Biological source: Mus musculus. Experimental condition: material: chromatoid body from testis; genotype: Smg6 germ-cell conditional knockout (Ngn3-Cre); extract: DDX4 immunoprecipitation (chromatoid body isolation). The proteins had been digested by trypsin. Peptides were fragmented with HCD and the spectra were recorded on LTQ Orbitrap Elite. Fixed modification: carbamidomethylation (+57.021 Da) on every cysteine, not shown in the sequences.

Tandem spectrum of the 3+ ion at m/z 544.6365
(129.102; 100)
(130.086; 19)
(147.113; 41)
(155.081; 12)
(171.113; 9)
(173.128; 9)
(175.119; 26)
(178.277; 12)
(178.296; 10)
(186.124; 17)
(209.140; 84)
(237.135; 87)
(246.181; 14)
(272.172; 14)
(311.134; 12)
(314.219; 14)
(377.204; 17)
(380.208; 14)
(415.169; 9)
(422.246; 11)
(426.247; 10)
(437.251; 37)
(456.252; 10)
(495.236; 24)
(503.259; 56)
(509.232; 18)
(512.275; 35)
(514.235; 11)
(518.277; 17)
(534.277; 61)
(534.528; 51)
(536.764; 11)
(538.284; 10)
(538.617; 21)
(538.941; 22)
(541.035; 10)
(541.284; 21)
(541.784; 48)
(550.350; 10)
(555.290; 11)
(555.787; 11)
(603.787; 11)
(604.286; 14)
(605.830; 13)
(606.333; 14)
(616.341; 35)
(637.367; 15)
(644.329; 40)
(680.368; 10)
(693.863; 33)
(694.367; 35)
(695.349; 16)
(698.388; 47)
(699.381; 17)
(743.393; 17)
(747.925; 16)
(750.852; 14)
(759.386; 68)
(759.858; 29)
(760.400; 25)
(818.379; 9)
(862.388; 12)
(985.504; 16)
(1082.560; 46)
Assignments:
y1-H2O	129.102
y1-NH3	130.086
y1	147.113
y3++	173.128
a2	209.140
b2	237.135
y2	246.181
internal GKK	314.219
y7++	380.208
b4	422.246
b8++	437.251
internal PGMEV	514.235
y10++	541.784
b5	550.350
y11++	605.830
y11++ M+1	606.333
b12++	644.329
b13++	693.863
b13++ M+1	694.367
y13++	698.388
b14++	743.393
y14++	747.925
y9	985.504
y10	1082.560
Peptide: HVGKKPPEPGMEVVK (confidence 99%)
Mods: none | Molecular formula: C73H122N20O20S | Precursor mass error: +0.7 ppm